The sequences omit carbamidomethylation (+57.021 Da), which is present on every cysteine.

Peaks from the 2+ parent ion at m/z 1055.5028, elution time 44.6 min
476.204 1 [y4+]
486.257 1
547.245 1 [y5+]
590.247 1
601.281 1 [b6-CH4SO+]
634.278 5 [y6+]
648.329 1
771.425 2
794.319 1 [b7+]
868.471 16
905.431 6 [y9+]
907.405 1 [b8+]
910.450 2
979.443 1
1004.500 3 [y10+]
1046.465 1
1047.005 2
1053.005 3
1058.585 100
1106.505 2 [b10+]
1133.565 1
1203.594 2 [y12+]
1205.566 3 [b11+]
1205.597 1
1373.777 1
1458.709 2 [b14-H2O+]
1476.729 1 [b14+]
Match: M[+15.9949]ISTSEEIAQVGTISAN[+0.9840]GER (confidence 0.85)
Modified residues: oxidation on M1 and deamidation on N17
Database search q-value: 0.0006
Measured neutral mass: 2108.991 Da

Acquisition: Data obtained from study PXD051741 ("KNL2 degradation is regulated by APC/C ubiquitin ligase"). Material from Arabidopsis thaliana was analysed. The sample: extract: IgG bead affinity purification, in-gel tryptic digest. Cleaved with trypsin. Spectra were acquired on maXis.